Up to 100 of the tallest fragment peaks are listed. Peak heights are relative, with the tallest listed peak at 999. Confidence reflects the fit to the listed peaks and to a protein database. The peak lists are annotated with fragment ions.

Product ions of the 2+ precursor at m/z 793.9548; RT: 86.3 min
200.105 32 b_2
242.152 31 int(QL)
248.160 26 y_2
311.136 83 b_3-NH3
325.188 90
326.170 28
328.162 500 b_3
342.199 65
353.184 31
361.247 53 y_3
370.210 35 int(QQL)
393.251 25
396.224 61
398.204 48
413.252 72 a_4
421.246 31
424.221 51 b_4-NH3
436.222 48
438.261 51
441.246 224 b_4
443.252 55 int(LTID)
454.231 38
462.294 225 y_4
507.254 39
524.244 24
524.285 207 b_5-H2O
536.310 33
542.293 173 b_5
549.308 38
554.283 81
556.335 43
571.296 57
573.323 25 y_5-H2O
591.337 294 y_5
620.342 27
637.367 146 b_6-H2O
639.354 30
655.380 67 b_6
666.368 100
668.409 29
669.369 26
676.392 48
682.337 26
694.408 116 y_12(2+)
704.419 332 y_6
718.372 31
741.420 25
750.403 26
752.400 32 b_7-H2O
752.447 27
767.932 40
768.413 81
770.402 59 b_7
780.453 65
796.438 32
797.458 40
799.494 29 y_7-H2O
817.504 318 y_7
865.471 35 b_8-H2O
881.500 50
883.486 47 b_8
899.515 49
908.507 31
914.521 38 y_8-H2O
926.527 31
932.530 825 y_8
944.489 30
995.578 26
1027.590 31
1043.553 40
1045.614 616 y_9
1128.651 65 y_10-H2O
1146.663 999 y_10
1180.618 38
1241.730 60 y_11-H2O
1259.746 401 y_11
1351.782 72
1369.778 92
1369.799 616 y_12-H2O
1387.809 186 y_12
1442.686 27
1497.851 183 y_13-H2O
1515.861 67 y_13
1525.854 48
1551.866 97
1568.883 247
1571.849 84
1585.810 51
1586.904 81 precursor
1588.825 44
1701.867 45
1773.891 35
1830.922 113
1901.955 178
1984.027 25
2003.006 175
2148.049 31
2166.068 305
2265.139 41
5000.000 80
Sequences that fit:
1) AQQLTIDLLETLTK (prob. 99%)
Molecular formula: C70H123N17O24
Bonds covered: 12 of 13
Protein: MI domain-containing protein (XAT740_LOCUS14092, A0A814I521)
Residues: 374-387
Neutral mass: 1585.895 Da
Residues the ladder does not order: T13-K14

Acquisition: The sample analysed here came from Adineta vaga. Sample details: material: whole animal soluble protein extract. Digest: trypsin. Spectra were acquired on timsTOF Pro.